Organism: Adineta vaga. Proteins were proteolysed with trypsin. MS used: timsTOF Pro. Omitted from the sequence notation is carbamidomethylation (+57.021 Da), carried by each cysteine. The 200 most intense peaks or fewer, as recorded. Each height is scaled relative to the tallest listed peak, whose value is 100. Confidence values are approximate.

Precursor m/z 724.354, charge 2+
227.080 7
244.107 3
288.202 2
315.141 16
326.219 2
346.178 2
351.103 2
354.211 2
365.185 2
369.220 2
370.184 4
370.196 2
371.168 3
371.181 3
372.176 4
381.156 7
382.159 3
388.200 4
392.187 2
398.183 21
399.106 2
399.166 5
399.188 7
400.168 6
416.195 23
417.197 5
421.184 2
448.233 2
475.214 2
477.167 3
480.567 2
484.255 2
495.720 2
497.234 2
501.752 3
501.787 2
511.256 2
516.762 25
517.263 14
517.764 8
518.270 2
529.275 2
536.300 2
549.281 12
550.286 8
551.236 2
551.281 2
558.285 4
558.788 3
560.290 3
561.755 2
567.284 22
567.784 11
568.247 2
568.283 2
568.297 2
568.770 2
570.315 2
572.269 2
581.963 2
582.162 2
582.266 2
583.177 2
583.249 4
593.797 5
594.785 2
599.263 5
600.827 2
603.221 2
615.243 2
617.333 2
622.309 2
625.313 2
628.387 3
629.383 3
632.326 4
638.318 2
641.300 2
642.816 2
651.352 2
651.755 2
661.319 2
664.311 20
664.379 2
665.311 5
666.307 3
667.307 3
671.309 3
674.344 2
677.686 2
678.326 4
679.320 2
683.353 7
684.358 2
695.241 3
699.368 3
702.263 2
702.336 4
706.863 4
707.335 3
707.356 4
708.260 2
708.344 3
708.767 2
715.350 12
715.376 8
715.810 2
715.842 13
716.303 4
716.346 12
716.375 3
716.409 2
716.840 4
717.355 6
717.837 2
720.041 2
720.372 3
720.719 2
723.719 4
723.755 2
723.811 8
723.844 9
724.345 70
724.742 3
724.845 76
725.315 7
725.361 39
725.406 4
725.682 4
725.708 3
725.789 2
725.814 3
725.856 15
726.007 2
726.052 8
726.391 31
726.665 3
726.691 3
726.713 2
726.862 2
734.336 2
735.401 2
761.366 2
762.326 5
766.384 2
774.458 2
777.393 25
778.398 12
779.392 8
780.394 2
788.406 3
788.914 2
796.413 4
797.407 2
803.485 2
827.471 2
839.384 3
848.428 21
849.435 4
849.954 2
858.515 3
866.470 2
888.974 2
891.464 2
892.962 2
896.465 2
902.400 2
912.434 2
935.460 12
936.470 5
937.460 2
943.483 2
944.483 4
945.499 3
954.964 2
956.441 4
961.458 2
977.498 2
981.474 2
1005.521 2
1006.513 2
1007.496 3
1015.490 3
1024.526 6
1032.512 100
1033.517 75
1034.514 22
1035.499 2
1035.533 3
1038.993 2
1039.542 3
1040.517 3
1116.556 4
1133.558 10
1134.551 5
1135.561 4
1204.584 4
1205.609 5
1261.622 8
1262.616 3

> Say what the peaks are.
y2 at 288.20, y3 at 448.23, y4 at 549.28, y5 at 664.31, y6 at 777.39, y7 at 848.43, y8 at 935.46, y9 at 1032.51, y9²⁺ at 516.76, y10 at 1133.56, y10²⁺ at 567.28, y11 at 1204.58, y12 at 1261.62, b2 at 244.11, b3 at 315.14, b4 at 416.20, b7 at 671.31, y9-NH3 at 1015.49, y10-H2O²⁺ at 558.29, y11-H2O²⁺ at 593.80, y12-H2O²⁺ at 622.31, b4-H2O at 398.18, b6-H2O at 582.27, b8-H2O at 766.38, a4 at 388.20, parent-H2O²⁺ at 715.35, parent-NH3²⁺ at 715.84, b4-H2O M+1 at 399.19, b4 M+1 at 417.20, y9²⁺ M+1 at 517.26, y9²⁺ M+2 at 517.76, y9²⁺ M+3 at 518.27, y4 M+1 at 550.29, y10-H2O²⁺ M+1 at 558.79, y10²⁺ M+1 at 567.78, y10²⁺ M+2 at 568.28, y5 M+1 at 665.31, parent-NH3²⁺ M+1 at 716.35, y6 M+1 at 778.40, y7 M+1 at 849.44, y8 M+1 at 936.47, y9 M+1 at 1033.52, y9 M+2 at 1034.51, y12 M+1 at 1262.62

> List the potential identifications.
1. WGATPSAIDTCLR, firm